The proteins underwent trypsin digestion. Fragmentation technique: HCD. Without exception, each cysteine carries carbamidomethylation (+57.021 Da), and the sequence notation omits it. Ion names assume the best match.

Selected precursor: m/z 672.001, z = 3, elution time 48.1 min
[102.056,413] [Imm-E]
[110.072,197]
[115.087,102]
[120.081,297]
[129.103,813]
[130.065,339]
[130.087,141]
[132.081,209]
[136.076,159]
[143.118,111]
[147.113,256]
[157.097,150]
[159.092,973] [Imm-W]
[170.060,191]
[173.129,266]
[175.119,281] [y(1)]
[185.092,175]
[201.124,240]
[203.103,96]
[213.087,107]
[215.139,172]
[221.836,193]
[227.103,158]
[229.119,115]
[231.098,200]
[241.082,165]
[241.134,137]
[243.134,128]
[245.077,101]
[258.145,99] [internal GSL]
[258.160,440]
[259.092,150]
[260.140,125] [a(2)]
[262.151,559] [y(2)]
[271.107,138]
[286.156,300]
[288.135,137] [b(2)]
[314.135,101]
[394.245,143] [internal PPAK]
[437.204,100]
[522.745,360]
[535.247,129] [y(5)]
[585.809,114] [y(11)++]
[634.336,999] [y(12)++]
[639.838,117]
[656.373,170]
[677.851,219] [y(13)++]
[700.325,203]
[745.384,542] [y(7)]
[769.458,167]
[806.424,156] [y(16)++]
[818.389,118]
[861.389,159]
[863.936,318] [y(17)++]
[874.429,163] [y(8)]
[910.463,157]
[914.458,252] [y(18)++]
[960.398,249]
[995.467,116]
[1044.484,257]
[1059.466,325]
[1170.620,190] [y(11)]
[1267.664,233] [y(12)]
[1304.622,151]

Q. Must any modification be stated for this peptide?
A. No reportable modification.

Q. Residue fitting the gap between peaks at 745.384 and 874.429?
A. The separation is 129.045, consistent with glutamate (E) at residue mass 129.043.

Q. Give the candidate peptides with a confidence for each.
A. WTDGSLSPPAKEPLASDSR
Est. probability: 0.99
Other candidates: none found

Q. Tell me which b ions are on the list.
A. b2.